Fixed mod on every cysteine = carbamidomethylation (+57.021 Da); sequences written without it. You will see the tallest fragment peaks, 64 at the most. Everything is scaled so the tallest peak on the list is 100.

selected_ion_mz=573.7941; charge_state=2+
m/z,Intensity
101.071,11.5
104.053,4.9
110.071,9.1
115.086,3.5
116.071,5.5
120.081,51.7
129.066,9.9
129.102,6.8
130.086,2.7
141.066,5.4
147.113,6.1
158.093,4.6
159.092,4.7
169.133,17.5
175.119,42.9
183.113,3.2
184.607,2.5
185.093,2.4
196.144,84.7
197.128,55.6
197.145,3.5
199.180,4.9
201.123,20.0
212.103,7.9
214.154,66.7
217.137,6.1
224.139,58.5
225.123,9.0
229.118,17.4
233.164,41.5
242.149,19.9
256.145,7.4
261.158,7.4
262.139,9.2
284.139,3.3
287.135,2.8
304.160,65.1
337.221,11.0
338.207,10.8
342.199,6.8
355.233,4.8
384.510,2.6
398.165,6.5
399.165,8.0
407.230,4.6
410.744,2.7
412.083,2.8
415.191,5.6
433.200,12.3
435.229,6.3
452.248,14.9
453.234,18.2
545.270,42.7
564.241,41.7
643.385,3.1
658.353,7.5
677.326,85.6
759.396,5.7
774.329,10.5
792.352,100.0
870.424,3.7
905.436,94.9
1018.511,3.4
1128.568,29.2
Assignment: QLIDLMEER
Probability: 99%
Modified residues: none
Formula: C48H83N13O17S
Explained intensity: 60%
Bonds covered: 8 of 8
Measured neutral mass: 1145.574 Da
Stretches of unproven order: none
Identified fragments: y6 792.352; y7 905.436; y5 677.326; a2 214.154; y2 304.160; b2-18 224.139; y1 175.119; y4 564.241; internal ID-28 201.123; b2 242.149; b4-17 453.234; internal ID 229.118; b4-18 452.248; y3 433.200; a1 101.071; b3-18 337.221; b3-17 338.207; b2-17 225.123; internal LID 342.199; y3-18 415.191; imm. M 104.053; b3 355.233; y1-17 158.093; y8 1018.511; y2-17 287.135

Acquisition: The digestion used trypsin. MS/MS acquired on Q Exactive. These are deconvoluted peaks, so an ion of higher charge, the precursor included, can appear at its 1+ m/z.